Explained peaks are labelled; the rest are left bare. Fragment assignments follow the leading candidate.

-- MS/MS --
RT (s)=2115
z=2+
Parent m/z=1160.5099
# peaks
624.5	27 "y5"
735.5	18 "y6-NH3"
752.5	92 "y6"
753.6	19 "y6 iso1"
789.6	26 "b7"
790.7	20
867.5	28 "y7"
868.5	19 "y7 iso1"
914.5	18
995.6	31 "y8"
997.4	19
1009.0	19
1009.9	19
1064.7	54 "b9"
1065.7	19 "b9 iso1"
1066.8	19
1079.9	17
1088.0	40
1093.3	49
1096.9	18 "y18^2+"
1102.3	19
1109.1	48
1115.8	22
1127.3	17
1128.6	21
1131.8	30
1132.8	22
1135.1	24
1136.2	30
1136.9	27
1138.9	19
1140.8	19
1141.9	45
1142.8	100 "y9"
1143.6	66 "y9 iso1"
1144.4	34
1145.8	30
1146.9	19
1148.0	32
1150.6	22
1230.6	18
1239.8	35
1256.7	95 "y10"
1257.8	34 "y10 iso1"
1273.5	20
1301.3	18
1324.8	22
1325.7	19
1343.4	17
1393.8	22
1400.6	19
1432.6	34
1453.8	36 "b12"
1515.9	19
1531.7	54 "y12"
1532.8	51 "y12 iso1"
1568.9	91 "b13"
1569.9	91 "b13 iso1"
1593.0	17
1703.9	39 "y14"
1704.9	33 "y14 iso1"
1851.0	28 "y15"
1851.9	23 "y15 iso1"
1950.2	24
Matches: {"KLEVFGDC[+57.0215]DNFQDQGFMNR": "firm"}
Mods: carbamidomethylation on C8; Precursor mass error: +0.2 ppm; Explained intensity: 53%; Backbone bonds with an ion: 10 of 18; Protein's organism: Mus musculus; Neutral mass: 2319.005 Da; Stretches of unproven order: L2-V4, G6-D7, C8-D9, G15-R19

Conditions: Sample from Mus musculus. Retinas lysed in 8 M urea/ammonium bicarbonate, reduced, alkylated, trypsin digested, C18 desalted; nanoLC (BioZen Peptide XB-C18) with positive ESI on LTQ Orbitrap Velos Pro, data-dependent CID MS/MS, label-free quantification. Digestion: trypsin. Acquisition instrument: LTQ Orbitrap Velos. Fragment tolerance: 0.5 m/z.